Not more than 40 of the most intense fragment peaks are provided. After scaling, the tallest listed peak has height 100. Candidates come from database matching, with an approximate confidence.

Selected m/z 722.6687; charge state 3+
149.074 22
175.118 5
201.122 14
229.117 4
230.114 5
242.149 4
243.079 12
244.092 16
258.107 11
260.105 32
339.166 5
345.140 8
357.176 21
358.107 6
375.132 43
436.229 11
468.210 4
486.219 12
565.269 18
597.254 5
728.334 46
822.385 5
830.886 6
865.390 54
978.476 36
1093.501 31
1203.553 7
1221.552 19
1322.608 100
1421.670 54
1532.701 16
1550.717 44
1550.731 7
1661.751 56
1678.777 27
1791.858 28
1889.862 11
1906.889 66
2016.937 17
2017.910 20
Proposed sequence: MQDLQEVTQDLHYENFR
Confidence: very high
Modifications: none; Theoretical neutral mass: 2164.9848 Da; Cleavage: one end was not made by the enzyme
Peak identities: 175.118: y1 | 201.122: internal VT | 229.117: internal DL | 230.114: internal TQ | 242.149: internal LQ | 243.079: b2-NH3 | 244.092: internal QD | 258.107: internal QE | 260.105: b2 | 345.140: internal TQD | 357.176: internal QDL | 358.107: b3-NH3 | 375.132: b3 | 436.229: y3 | 486.219: internal DLQE | 565.269: y4 | 728.334: y5 | 830.886: y13-H2O^2 | 865.390: y6 | 978.476: y7 | 1093.501: y8 | 1203.553: y9-H2O | 1221.552: y9 | 1322.608: y10 | 1421.670: y11 | 1532.701: y12-H2O | 1550.717: y12 | 1661.751: y13-NH3 | 1678.777: y13 | 1791.858: y14 | 1889.862: y15-NH3 | 1906.889: y15 | 2016.937: y16-H2O | 2017.910: y16-NH3

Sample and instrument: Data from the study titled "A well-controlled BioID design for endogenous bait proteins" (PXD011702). organism=Homo sapiens. The sample: strain: HCT116; material: cells; treatment: doxorubicin and biotin; dose: doxorubicin 1 µM; biotin 50 µM; time: 24 h; medium: McCoy's 5A with dialyzed FBS; extract: streptavidin enrichment of biotinylated proteins. The proteins had been digested by trypsin. Data were collected on Q Exactive. These are deconvoluted peaks, so an ion of higher charge, the precursor included, can appear at its 1+ m/z.